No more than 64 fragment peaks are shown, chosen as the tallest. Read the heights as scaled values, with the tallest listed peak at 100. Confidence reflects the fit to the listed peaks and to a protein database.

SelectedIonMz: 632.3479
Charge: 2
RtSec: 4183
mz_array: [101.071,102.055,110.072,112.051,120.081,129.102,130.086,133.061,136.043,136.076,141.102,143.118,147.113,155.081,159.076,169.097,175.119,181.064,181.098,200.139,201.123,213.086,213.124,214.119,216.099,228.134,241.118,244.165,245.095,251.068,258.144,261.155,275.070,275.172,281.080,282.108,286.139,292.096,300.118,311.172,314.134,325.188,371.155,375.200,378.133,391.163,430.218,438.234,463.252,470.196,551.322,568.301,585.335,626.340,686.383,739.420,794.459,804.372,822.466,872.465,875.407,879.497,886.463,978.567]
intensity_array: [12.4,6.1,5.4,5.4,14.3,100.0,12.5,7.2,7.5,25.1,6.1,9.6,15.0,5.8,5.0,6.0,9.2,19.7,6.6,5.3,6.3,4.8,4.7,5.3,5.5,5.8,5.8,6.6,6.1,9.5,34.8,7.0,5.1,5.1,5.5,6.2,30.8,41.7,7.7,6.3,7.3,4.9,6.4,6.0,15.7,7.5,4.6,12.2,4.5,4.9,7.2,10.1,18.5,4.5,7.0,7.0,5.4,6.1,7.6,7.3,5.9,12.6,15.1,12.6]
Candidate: [Carbamidomethyl]-VEVGATVLYQK (60%); alternatively VE[Carbamidomethyl]VGATVLYQK (10%); alternatively anything else (30%)
Peak assignments for the leading candidate:
101.071	imm. Q
102.055	imm. E
129.102	a1
130.086	y1-NH3
136.076	imm. Y
147.113	y1
228.134	int. VGA
258.144	a2
275.172	y2
286.139	b2
438.234	y3
551.322	y4
822.466	y7
879.497	y8
978.567	y9

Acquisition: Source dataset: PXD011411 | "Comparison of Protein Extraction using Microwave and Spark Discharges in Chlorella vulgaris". Derived from Chlorella vulgaris. Recorded for this sample: material: whole cells; treatment: spark discharge; extract: pellet; time: directly processed. The protein sample was treated with trypsin for digestion. Recorded with HCD fragmentation (instrument: Q Exactive).